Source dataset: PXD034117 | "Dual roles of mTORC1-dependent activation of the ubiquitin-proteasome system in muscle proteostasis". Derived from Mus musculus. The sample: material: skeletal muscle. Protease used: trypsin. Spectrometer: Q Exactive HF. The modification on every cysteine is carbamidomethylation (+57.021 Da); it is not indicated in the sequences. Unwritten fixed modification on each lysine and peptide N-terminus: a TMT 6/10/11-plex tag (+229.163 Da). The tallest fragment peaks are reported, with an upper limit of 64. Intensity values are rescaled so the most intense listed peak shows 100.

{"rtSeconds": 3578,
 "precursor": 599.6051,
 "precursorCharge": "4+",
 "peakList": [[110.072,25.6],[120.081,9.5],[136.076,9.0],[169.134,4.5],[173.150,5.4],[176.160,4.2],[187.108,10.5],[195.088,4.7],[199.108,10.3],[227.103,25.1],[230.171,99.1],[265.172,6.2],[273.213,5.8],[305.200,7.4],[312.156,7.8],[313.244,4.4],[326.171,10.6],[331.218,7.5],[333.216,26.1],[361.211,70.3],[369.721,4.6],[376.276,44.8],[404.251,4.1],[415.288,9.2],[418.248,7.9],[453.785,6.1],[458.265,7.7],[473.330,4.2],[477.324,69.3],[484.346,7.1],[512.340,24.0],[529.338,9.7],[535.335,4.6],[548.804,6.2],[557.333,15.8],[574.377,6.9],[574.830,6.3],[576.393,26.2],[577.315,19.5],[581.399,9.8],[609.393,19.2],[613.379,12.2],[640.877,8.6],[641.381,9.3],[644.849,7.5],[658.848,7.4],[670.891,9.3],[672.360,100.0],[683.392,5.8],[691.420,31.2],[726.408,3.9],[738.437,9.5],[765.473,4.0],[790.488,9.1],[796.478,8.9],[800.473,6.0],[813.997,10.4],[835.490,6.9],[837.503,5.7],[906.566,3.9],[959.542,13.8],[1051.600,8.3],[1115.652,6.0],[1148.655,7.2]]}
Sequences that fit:
1. MPVDPPGKPEVVDVTK, firm, 99%
Mods: only the fixed ones
Formula: C100[13C]12H186N21[15N]3O30S
Theoretical neutral mass: 2394.3801 Da
Precursor error: +4.7 ppm
Bond coverage: 12 of 15
Protein match: Titin (Ttn, A2ASS6)
Location: 20977-20992
Taxon: Mus musculus
Peak labels:
  199.108 int. PE-CO
  227.103 int. PE
  230.171 cleaved tag
  312.156 int. PVD
  326.171 int. PEV
  333.216 a1
  361.211 b1
  376.276 y1
  415.288 int. GK
  458.265 b2
  477.324 y2
  512.340 int. PGK
  529.338 a3
  557.333 b3
  576.393 y3
  609.393 int. PPGK
  640.877 b8++
  641.381 int. GKPE
  672.360 b4
  691.420 y4
  738.437 int. PGKPE
  765.473 y10++
  790.488 y5
  813.997 y11++
  835.490 int. PPGKPE
  837.503 int. PGKPEV
  1115.652 y8